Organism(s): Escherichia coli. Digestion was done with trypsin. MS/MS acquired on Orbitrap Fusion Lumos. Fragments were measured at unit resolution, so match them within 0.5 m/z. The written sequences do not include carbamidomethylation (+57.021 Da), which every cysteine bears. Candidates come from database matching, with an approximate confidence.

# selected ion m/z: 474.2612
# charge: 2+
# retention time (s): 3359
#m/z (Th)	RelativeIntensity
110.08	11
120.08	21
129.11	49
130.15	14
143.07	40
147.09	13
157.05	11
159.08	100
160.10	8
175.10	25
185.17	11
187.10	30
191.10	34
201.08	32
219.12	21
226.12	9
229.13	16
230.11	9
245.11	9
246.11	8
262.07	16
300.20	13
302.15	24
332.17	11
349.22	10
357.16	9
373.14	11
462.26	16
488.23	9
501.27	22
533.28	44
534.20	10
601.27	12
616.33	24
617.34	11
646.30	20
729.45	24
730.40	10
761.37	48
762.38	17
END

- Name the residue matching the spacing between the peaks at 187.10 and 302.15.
  Measured gap 115.05 versus residue mass 115.03: a match to aspartate (D).

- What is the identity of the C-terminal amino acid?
  Residue: arginine (R).

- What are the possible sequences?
  #1 SVDIALSSR	near certain

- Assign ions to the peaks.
  157.05 y1-H2O, 159.08 a2, 175.10 y1, 187.10 b2, 245.11 y2-NH3, 262.07 y2, 302.15 b3, 332.17 y3-NH3, 349.22 y3, 462.26 y4, 533.28 y5, 534.20 y5 M+1, 646.30 y6, 761.37 y7, 762.38 y7 M+1

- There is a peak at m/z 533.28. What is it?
  At m/z 533.28: y5, corresponding to the last 5 residues (ALSSR), charge 1+.

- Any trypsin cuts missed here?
  None were missed.